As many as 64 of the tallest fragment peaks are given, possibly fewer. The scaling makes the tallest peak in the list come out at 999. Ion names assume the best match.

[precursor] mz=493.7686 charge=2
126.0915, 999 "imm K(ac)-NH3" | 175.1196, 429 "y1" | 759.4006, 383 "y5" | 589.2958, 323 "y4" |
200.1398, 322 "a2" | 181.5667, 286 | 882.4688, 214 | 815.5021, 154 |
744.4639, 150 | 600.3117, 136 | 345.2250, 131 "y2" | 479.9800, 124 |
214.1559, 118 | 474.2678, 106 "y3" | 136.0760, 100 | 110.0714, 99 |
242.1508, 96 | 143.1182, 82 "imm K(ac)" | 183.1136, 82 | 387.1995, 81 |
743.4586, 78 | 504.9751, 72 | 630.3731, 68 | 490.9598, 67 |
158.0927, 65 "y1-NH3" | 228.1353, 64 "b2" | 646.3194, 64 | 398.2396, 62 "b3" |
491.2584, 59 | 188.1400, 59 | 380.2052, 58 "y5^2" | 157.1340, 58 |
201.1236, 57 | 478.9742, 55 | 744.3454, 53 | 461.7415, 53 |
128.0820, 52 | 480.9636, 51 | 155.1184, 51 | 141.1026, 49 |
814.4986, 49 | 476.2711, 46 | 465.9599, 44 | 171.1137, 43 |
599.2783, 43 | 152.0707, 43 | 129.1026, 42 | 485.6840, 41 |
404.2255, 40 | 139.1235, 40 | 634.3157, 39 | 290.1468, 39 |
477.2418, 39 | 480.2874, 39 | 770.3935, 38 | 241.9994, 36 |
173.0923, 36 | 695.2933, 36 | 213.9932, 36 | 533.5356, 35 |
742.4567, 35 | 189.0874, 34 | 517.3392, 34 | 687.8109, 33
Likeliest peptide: NLK(ac)DEK(ac)R
Confidence: 90%
PTMs: acetylation on K3 and acetylation on K6
Chemical formula: C41H71N13O15
Monoisotopic mass: 985.5193 Da
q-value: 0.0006
Protein match: Threonine--tRNA ligase, cytoplasmic (THS1, P04801)
Position in protein: 722-728
Neutral mass: 985.523 Da
Residues the ladder does not order: N1-L2

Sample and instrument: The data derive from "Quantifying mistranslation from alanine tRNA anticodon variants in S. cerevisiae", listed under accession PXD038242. The analysed material came from Saccharomyces cerevisiae. The sample: material: cells; medium: medium lacking leucine and uracil. The protease here was trypsin. Spectra from Orbitrap Eclipse, fragmentation method HCD.